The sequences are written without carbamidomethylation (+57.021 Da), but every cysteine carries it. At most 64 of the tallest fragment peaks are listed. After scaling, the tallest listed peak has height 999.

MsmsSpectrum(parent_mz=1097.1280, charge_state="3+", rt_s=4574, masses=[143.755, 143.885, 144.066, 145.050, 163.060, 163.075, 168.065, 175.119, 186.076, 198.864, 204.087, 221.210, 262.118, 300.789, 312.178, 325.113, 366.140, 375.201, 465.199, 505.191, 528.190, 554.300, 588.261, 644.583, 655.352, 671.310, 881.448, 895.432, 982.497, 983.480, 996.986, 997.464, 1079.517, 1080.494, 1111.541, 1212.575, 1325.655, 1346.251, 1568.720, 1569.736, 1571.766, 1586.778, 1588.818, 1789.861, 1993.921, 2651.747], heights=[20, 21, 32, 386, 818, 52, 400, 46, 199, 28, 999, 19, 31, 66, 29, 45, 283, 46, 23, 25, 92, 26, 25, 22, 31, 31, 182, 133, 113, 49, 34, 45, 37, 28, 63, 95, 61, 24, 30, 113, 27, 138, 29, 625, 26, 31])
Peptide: FN[Glycan:HexNAc2Hex8]LTETPETEIHR, probability 0.90
Elemental formula: C133H213N21O74
Calculated monoisotopic mass: 3288.3550 Da
Intensity explained: 65%
Neutral mass: 3288.362 Da
Fragment annotation: 204.087 oxonium HexNAc | 1789.861 Y1 | 168.065 oxonium HexNAc-2H2O | 366.140 oxonium HexHexNAc | 186.076 oxonium HexNAc-H2O | 881.448 y7 | 1586.778 Y0 | 895.432 Y1 2+ | 982.497 y8 | 1212.575 y10 | 528.190 oxonium Hex2HexNAc | 1111.541 y9 | 1325.655 y11 | 375.201 b3 | 175.119 y1 | 996.986 Y2 2+ | 144.066 oxonium HexNAc fragment | 262.118 b2 | 655.352 y5 | 312.178 y2 | 554.300 y4 | 588.261 b5-NH3

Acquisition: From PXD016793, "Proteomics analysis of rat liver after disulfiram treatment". Taxonomy: Rattus norvegicus. Recorded for this sample: strain: Sprague-Dawley; material: liver; treatment: disulfiram; dose: 100 mg/kg body weight; medium: standard diet; time: 12 weeks. Digested with trypsin. The measurements used Q Exactive as the mass spectrometer and HCD for fragmentation.